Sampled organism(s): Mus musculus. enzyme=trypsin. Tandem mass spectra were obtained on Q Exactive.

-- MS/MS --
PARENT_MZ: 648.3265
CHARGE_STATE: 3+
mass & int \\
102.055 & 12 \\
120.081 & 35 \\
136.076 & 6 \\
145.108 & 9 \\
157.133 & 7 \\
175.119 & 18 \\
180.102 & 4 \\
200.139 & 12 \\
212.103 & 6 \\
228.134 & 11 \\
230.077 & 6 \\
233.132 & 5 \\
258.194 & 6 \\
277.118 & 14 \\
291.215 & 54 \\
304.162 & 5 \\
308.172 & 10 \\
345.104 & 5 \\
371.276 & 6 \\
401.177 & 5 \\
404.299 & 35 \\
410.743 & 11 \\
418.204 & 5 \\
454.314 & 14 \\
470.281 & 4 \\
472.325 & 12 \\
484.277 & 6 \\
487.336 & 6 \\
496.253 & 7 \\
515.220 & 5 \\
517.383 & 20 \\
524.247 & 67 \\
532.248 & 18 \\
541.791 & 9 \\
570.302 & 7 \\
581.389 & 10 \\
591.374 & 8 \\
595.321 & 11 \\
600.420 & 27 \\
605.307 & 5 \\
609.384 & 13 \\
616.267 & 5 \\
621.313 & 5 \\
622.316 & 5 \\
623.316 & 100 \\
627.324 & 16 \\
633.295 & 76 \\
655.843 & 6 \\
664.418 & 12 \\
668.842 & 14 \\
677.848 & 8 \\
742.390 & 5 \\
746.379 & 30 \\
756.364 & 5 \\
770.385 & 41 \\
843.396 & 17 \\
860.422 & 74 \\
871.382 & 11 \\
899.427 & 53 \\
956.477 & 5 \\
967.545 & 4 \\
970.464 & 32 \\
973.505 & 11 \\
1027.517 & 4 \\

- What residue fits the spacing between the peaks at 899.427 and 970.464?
  Observed difference: 71.037. Matching residue: alanine (A). Residue mass: 71.037.

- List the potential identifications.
  (+144.10)-YSEVFEAINITNNER
P(correct): 0.99
Runners-up: nothing close

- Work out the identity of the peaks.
  imm(E) at 102.055, imm(F) at 120.081, imm(Y) at 136.076, whole tag at 145.108, y1+ at 175.119, int(IN-CO) at 200.139, int(IN) at 228.134, int(FE) at 277.118, y2+ at 304.162, b1+ at 308.172, y3-NH3+ at 401.177, y3+ at 418.204, a3+ at 496.253, y4-NH3+ at 515.220, b3+ at 524.247, y4+ at 532.248, a4+ at 595.321, b4-H2O+ at 605.307, y5-NH3+ at 616.267, b4+ at 623.316, y5+ at 633.295, a5+ at 742.390, y6+ at 746.379, b5+ at 770.385, y7-NH3+ at 843.396, y7+ at 860.422, b6+ at 899.427, y8-NH3+ at 956.477, b7+ at 970.464, y8+ at 973.505, y9-NH3+ at 1027.517